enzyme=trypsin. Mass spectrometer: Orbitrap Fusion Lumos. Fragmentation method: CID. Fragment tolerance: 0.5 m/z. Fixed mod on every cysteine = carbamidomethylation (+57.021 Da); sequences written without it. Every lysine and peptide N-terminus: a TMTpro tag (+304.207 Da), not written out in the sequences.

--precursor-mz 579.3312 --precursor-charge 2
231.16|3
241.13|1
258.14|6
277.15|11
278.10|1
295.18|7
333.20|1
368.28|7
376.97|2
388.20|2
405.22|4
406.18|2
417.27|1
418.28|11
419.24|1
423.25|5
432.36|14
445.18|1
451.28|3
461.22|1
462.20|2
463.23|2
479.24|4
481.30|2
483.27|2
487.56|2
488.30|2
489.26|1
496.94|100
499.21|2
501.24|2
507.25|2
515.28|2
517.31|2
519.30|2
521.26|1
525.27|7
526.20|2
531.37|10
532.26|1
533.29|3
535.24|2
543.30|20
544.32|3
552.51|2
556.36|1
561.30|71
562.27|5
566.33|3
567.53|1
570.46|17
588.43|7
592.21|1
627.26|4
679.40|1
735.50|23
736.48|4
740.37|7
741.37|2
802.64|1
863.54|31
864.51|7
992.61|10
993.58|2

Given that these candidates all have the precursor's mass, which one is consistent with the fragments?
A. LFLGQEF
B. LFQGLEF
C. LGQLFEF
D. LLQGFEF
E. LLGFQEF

The peptide is LLGFQEF (E).

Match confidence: 99%
Peak assignments:
277.15  y2-H2O
295.18  y2
405.22  y3-H2O
418.28  b1
419.24  b1 isotope
423.25  y3
531.37  b2
532.26  b2 isotope
588.43  b3
627.26  y5
735.50  b4
736.48  b4 isotope
740.37  y6
741.37  y6 isotope
863.54  b5
864.51  b5 isotope
992.61  b6
993.58  b6 isotope